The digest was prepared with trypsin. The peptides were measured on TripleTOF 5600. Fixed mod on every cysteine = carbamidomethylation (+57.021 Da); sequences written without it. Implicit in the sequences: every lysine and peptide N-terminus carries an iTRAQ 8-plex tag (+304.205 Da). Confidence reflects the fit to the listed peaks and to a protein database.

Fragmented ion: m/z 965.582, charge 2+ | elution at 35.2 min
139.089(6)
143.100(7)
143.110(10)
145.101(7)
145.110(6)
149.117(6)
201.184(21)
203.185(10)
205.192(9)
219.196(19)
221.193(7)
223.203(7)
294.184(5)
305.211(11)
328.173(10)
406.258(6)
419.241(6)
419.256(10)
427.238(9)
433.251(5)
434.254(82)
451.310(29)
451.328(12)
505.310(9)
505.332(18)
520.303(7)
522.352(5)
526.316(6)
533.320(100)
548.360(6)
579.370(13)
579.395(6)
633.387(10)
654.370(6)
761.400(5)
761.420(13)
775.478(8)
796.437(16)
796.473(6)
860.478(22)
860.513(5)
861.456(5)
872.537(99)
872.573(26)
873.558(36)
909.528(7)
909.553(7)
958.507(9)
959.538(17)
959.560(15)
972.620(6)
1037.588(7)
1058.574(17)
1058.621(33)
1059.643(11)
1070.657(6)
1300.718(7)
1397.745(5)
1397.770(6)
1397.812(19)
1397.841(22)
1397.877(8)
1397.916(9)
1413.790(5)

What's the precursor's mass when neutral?
(m/z − 1.00728) × 2 = 1929.149 Da.

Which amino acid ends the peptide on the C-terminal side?
Residue: lysine (K).

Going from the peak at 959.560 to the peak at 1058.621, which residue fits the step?
The difference is 99.061, which corresponds to valine (V), residue mass 99.068.

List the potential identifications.
EVPMVVVPPVGAK
Reliability: high, 99%
Lower-ranked matches: none

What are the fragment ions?
451.310 -> y1; 522.352 -> y2; 579.370 -> y3; 775.478 -> y5; 872.537 -> y6; 1397.841 -> y11; 434.254 -> b1; 533.320 -> b2; 761.420 -> b4; 860.478 -> b5; 959.560 -> b6; 1058.621 -> b7; 406.258 -> a1; 505.332 -> a2; 427.238 -> VPMV internal; 305.211 -> cleaved tag

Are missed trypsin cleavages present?
No missed cleavages.

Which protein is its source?
Ribosome receptor lysine/proline rich domain-containing protein (RRBP1, A0ABI7VW53), residues 282 to 294.

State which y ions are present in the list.
y1, y2, y3, y5, y6 and y11.

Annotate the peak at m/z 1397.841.
m/z 1397.841 is due to y11, that is, the last 11 residues (PMVVVPPVGAK), charge 1+.